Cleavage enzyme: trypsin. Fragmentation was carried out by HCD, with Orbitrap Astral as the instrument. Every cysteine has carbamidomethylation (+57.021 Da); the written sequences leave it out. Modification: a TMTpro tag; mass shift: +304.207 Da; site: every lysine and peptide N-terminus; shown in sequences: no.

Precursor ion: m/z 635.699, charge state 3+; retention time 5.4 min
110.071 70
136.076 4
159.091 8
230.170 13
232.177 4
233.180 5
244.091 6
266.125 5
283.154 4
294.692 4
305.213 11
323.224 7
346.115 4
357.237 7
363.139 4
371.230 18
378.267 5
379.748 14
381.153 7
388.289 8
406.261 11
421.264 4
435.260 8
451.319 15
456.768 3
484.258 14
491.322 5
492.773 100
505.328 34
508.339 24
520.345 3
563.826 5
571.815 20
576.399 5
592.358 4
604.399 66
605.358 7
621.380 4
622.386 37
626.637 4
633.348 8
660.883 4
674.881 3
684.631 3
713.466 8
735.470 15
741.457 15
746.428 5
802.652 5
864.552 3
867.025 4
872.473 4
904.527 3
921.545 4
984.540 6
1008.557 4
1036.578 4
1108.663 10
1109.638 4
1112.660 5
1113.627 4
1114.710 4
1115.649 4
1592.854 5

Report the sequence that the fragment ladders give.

The precursor sits at m/z 635.699 with charge 3+, so the neutral mass is 1904.075 Da.

y ions, from the C-terminus, starting at water plus a proton (19.018):
y1 451.319: +432.301 = K(+304.21)
y2 508.339: +57.020 = G
y3 622.386: +114.047 = N
y4 735.470: +113.084 = L/I
y5 921.545: +186.075 = W
y6 1036.578: +115.033 = D
The last y ion falls 868.50 short of MH+, which corresponds to an unresolved gap

Take a proton (1.007) as the start and read the b series from the N-terminus:
b1 406.261: +405.254 = T with the terminal +304.21
b2 505.328: +99.067 = V
b3 604.399: +99.071 = V
b4 741.457: +137.058 = H
b6 984.540: +243.083 = a mass that would fit D + Q, or E + N, or G + W

Given the precursor mass, the b ion at 741.457 and the y ion at 1036.578 break bonds that are 128.05 apart: Q

The peptide assignment is TVVHQDWLNGK, for which the calculated mass is 1904.077 Da. The steps do not tell L from I, so the letters chosen there are not shown by the ladders.

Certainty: almost certain, 99%
Annotated peaks: 110.071 immonium H, 159.091 immonium W, 244.091 internal-QD, 266.125 internal-HQ, 305.213 tag ion, 371.230 b4²⁺, 378.267 a1, 381.153 internal-HQD, 406.261 b1, 435.260 b5²⁺, 451.319 y1, 484.258 b6-NH3²⁺, 492.773 b6²⁺, 505.328 b2, 508.339 y2, 576.399 a3, 604.399 b3, 605.358 y3-NH3, 622.386 y3, 633.348 b8-H2O²⁺, 713.466 a4, 735.470 y4, 741.457 b4, 904.527 y5-NH3, 921.545 y5, 984.540 b6, 1036.578 y6